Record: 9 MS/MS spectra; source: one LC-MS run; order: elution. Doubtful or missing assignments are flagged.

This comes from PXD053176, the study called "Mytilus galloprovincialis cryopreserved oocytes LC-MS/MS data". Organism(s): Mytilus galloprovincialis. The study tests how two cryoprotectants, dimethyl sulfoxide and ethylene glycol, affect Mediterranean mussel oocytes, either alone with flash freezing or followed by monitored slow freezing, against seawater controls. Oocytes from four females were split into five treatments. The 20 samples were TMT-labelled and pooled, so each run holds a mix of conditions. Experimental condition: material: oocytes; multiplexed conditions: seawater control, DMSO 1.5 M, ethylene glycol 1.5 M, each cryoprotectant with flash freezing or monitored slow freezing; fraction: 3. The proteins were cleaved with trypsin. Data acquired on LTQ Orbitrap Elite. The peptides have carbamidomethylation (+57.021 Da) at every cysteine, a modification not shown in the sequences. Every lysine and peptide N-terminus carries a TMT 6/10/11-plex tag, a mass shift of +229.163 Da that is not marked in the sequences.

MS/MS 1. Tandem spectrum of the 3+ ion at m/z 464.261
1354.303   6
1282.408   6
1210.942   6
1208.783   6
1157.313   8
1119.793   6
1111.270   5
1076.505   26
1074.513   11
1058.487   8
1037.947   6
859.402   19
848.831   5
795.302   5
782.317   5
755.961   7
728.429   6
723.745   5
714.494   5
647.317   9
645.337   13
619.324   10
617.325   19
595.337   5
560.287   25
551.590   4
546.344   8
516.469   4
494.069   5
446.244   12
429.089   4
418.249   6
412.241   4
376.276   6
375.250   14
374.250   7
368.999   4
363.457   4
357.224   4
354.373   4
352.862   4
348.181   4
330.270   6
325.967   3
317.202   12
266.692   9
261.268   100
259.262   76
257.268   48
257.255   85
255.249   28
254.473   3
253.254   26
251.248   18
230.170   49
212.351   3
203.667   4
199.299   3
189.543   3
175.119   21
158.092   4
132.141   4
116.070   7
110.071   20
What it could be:
* SENSPDKR (medium)
Peak labels:
1354.303   6 = n/a
1282.408   6 = n/a
1210.942   6 = n/a
1208.783   6 = n/a
1157.313   8 = n/a
1119.793   6 = n/a
1111.270   5 = n/a
1076.505   26 = n/a
1074.513   11 = n/a
1058.487   8 = n/a
1037.947   6 = n/a
859.402   19 = b6
848.831   5 = n/a
795.302   5 = n/a
782.317   5 = n/a
755.961   7 = n/a
728.429   6 = n/a
723.745   5 = n/a
714.494   5 = n/a
647.317   9 = b4
645.337   13 = n/a
619.324   10 = a4
617.325   19 = n/a
595.337   5 = n/a
560.287   25 = b3
551.590   4 = n/a
546.344   8 = n/a
516.469   4 = n/a
494.069   5 = n/a
446.244   12 = b2
429.089   4 = n/a
418.249   6 = a2
412.241   4 = n/a
376.276   6 = n/a
375.250   14 = n/a
374.250   7 = n/a
368.999   4 = n/a
363.457   4 = n/a
357.224   4 = n/a
354.373   4 = n/a
352.862   4 = n/a
348.181   4 = n/a
330.270   6 = n/a
325.967   3 = n/a
317.202   12 = b1
266.692   9 = y2++
261.268   100 = n/a
259.262   76 = n/a
257.268   48 = n/a
257.255   85 = n/a
255.249   28 = n/a
254.473   3 = n/a
253.254   26 = n/a
251.248   18 = n/a
230.170   49 = tag ion
212.351   3 = n/a
203.667   4 = n/a
199.299   3 = n/a
189.543   3 = n/a
175.119   21 = y1
158.092   4 = y1-NH3
132.141   4 = n/a
116.070   7 = n/a
110.071   20 = n/a

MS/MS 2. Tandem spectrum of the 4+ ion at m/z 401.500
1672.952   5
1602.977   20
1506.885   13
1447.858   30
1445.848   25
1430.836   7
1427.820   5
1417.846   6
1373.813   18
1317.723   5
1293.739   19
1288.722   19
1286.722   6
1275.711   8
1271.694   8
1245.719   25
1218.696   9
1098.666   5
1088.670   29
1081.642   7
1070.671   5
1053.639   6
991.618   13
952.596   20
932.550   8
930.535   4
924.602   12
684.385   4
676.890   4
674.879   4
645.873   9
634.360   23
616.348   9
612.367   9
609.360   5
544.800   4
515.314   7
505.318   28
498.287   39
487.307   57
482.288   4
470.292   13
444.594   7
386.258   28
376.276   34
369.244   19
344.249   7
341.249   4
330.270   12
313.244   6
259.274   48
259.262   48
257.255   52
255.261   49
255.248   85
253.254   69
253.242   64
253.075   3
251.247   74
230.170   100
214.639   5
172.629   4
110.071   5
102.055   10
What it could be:
* REPKEEK (high)
Peak labels:
1672.952   5 = n/a
1602.977   20 = precursor
1506.885   13 = n/a
1447.858   30 = n/a
1445.848   25 = n/a
1430.836   7 = n/a
1427.820   5 = n/a
1417.846   6 = n/a
1373.813   18 = n/a
1317.723   5 = n/a
1293.739   19 = n/a
1288.722   19 = n/a
1286.722   6 = n/a
1275.711   8 = n/a
1271.694   8 = n/a
1245.719   25 = n/a
1218.696   9 = n/a
1098.666   5 = b5
1088.670   29 = y5
1081.642   7 = b5-NH3
1070.671   5 = a5
1053.639   6 = n/a
991.618   13 = y4
952.596   20 = b4-NH3
932.550   8 = n/a
930.535   4 = n/a
924.602   12 = n/a
684.385   4 = n/a
676.890   4 = n/a
674.879   4 = n/a
645.873   9 = n/a
634.360   23 = y3
616.348   9 = y3-H2O
612.367   9 = b3
609.360   5 = y6++
544.800   4 = n/a
515.314   7 = b2
505.318   28 = y2
498.287   39 = b2-NH3
487.307   57 = y2-H2O
482.288   4 = n/a
470.292   13 = n/a
444.594   7 = n/a
386.258   28 = n/a
376.276   34 = y1
369.244   19 = n/a
344.249   7 = n/a
341.249   4 = n/a
330.270   12 = n/a
313.244   6 = n/a
259.274   48 = n/a
259.262   48 = n/a
257.255   52 = n/a
255.261   49 = n/a
255.248   85 = n/a
253.254   69 = n/a
253.242   64 = n/a
253.075   3 = n/a
251.247   74 = n/a
230.170   100 = tag ion
214.639   5 = n/a
172.629   4 = n/a
110.071   5 = n/a
102.055   10 = immonium E

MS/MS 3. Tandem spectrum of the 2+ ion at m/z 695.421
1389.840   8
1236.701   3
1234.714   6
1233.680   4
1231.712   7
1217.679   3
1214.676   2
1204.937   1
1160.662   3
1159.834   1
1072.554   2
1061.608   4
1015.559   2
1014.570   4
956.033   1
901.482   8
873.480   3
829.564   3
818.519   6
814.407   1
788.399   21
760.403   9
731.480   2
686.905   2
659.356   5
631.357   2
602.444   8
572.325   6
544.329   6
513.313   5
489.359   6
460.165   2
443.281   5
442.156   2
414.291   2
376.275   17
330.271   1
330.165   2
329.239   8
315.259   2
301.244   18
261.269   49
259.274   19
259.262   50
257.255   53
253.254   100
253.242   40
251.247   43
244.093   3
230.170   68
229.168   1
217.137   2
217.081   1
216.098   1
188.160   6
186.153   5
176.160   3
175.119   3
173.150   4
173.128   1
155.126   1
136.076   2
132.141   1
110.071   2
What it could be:
* VNESELLK (fairly high)
Peak labels:
1389.840   8 = precursor
1236.701   3 = n/a
1234.714   6 = n/a
1233.680   4 = n/a
1231.712   7 = n/a
1217.679   3 = n/a
1214.676   2 = n/a
1204.937   1 = n/a
1160.662   3 = n/a
1159.834   1 = n/a
1072.554   2 = n/a
1061.608   4 = y7
1015.559   2 = n/a
1014.570   4 = b7
956.033   1 = n/a
901.482   8 = b6
873.480   3 = n/a
829.564   3 = n/a
818.519   6 = y5
814.407   1 = n/a
788.399   21 = b5
760.403   9 = a5
731.480   2 = y4
686.905   2 = precursor-NH3++
659.356   5 = b4
631.357   2 = a4
602.444   8 = y3
572.325   6 = b3
544.329   6 = a3
513.313   5 = n/a
489.359   6 = y2
460.165   2 = n/a
443.281   5 = b2
442.156   2 = n/a
414.291   2 = n/a
376.275   17 = y1
330.271   1 = n/a
330.165   2 = n/a
329.239   8 = b1
315.259   2 = n/a
301.244   18 = a1
261.269   49 = n/a
259.274   19 = n/a
259.262   50 = n/a
257.255   53 = n/a
253.254   100 = n/a
253.242   40 = n/a
251.247   43 = n/a
244.093   3 = n/a
230.170   68 = tag ion
229.168   1 = n/a
217.137   2 = n/a
217.081   1 = n/a
216.098   1 = n/a
188.160   6 = n/a
186.153   5 = n/a
176.160   3 = n/a
175.119   3 = n/a
173.150   4 = n/a
173.128   1 = n/a
155.126   1 = n/a
136.076   2 = n/a
132.141   1 = n/a
110.071   2 = n/a

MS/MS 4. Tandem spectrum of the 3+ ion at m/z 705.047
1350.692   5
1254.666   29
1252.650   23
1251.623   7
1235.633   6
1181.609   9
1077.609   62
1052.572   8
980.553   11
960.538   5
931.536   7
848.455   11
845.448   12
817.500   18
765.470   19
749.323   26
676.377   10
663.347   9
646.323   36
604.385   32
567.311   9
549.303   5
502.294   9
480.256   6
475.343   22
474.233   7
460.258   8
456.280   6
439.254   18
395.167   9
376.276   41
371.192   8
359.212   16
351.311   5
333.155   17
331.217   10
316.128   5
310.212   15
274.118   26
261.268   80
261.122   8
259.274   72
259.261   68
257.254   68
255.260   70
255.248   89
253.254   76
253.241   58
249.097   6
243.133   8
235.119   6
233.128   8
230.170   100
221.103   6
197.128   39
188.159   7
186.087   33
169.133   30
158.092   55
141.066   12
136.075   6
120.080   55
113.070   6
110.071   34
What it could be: unknown

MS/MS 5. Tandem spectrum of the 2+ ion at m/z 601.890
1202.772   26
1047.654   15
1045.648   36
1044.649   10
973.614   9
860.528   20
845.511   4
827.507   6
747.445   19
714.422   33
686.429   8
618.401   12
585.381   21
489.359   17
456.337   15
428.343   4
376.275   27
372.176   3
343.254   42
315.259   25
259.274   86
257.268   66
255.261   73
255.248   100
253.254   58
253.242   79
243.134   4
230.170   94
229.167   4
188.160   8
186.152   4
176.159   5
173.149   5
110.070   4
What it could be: unassigned

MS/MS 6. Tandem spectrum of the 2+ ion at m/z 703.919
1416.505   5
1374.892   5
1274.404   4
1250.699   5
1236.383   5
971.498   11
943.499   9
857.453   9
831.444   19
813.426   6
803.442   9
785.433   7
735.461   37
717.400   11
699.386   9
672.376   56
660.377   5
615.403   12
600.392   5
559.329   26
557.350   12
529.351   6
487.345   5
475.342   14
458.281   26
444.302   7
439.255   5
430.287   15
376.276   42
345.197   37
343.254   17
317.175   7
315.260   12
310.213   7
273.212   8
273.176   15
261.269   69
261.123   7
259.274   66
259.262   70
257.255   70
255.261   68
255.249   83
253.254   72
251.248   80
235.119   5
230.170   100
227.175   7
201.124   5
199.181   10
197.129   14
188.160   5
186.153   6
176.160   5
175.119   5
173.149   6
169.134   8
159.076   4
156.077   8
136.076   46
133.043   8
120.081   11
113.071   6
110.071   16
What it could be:
* DLVDPYVK (medium)
Peak labels:
1416.505   5 = n/a
1374.892   5 = n/a
1274.404   4 = n/a
1250.699   5 = n/a
1236.383   5 = n/a
971.498   11 = n/a
943.499   9 = n/a
857.453   9 = n/a
831.444   19 = n/a
813.426   6 = n/a
803.442   9 = n/a
785.433   7 = n/a
735.461   37 = y4
717.400   11 = n/a
699.386   9 = n/a
672.376   56 = b4
660.377   5 = n/a
615.403   12 = n/a
600.392   5 = n/a
559.329   26 = n/a
557.350   12 = b3
529.351   6 = a3
487.345   5 = n/a
475.342   14 = y2
458.281   26 = b2
444.302   7 = n/a
439.255   5 = n/a
430.287   15 = a2
376.276   42 = y1
345.197   37 = b1
343.254   17 = n/a
317.175   7 = n/a
315.260   12 = n/a
310.213   7 = n/a
273.212   8 = n/a
273.176   15 = n/a
261.269   69 = n/a
261.123   7 = n/a
259.274   66 = n/a
259.262   70 = n/a
257.255   70 = n/a
255.261   68 = n/a
255.249   83 = n/a
253.254   72 = n/a
251.248   80 = n/a
235.119   5 = n/a
230.170   100 = tag ion
227.175   7 = n/a
201.124   5 = n/a
199.181   10 = n/a
197.129   14 = n/a
188.160   5 = n/a
186.153   6 = n/a
176.160   5 = n/a
175.119   5 = n/a
173.149   6 = n/a
169.134   8 = n/a
159.076   4 = n/a
156.077   8 = n/a
136.076   46 = immonium Y
133.043   8 = n/a
120.081   11 = n/a
113.071   6 = n/a
110.071   16 = n/a

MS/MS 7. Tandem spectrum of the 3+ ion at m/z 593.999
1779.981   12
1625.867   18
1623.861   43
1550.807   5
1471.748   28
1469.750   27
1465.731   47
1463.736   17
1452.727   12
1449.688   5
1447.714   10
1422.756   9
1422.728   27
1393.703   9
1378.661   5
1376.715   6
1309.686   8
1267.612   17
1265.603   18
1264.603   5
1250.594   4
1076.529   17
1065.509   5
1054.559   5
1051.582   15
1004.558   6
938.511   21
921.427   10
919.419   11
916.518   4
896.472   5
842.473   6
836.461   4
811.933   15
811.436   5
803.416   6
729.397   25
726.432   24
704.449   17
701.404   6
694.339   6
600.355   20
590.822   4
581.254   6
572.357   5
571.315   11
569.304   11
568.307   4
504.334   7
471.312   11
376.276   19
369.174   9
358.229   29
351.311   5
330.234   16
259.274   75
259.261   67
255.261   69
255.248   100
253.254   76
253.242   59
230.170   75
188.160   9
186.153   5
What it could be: none found

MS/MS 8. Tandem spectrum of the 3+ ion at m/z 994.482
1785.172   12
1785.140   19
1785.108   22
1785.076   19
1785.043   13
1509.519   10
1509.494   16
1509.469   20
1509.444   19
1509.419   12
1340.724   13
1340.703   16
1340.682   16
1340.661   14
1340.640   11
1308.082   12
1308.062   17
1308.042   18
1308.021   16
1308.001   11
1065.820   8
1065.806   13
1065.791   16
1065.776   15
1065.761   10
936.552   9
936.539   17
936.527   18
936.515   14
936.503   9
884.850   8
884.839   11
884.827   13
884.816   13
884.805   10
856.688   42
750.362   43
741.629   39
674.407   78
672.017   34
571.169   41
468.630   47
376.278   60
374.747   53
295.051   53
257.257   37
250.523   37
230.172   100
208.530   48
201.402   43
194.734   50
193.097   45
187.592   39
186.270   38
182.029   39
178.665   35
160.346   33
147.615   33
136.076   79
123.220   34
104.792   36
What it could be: no peptide assigned

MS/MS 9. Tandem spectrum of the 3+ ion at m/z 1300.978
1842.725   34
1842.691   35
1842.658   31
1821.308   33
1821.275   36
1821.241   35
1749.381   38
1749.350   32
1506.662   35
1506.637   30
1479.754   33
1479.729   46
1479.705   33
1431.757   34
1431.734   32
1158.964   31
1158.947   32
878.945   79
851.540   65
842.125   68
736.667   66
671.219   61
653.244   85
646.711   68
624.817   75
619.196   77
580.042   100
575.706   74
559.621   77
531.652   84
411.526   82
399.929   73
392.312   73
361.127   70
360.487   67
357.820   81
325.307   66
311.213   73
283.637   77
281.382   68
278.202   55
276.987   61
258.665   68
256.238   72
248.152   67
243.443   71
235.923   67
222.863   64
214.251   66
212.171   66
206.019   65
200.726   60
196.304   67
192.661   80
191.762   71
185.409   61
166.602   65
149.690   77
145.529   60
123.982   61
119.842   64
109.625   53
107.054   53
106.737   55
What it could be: unknown